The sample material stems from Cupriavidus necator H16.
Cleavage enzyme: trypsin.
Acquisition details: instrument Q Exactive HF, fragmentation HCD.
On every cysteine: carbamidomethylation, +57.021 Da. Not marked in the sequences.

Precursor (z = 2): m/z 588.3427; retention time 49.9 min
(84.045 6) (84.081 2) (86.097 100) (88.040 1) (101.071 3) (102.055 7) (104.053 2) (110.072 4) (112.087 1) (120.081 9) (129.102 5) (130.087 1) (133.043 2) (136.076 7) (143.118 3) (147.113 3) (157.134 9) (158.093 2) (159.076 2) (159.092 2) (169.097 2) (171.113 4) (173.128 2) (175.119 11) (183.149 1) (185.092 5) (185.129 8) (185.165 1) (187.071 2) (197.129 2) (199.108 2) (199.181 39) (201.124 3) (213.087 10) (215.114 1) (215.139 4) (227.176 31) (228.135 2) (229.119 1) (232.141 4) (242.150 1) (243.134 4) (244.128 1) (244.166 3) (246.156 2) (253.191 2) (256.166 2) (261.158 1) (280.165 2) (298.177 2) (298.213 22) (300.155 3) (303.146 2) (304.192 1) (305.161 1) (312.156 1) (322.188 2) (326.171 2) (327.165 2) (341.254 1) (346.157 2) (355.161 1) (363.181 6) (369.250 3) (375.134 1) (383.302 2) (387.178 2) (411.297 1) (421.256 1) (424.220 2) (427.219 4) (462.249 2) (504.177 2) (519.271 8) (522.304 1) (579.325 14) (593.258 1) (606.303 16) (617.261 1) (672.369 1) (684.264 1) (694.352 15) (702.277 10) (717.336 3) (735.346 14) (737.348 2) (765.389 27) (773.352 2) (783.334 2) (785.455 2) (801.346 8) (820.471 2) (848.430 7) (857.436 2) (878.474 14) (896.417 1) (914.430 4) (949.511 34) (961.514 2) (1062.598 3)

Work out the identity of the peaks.
175.119 -> y1 +R, 322.188 -> y2 +F, 421.256 -> y3 +V, 522.304 -> y4 +T, 579.325 -> y5 +G, 694.352 -> y6 +D, 765.389 -> y7 +A, 878.474 -> y8 +L, 949.511 -> y9 +A, 1062.598 -> y10 +L, 227.176 -> b2 +IL, 298.213 -> b3 +A, 411.297 -> b4 +L, 158.093 -> y1-NH3, 305.161 -> y2-NH3, 199.181 -> a2, 383.302 -> a4, 157.134 -> int. LA-CO, 159.076 -> int. GT, 173.128 -> int. TV-CO, 185.129 -> int. LA, 187.071 -> int. AD, 201.124 -> int. TV, 256.166 -> int. ALA, 300.155 -> int. LAD, 369.250 -> int. LALA, 86.097 -> imm L/I, 88.040 -> imm D, 112.087 -> imm R-NH3, 120.081 -> imm F

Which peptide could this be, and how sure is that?
ILALADGTVFR (confidence 0.99)

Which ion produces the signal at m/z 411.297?
The ion b4 accounts for m/z 411.297: the first 4 residues (ILAL), charge 1+.

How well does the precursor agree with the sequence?
By calculation the m/z is 588.3428, which means an error of -0.1 ppm.

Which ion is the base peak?
Assignment for m/z 86.097: imm L/I, i.e. the immonium ion of leucine or isoleucine.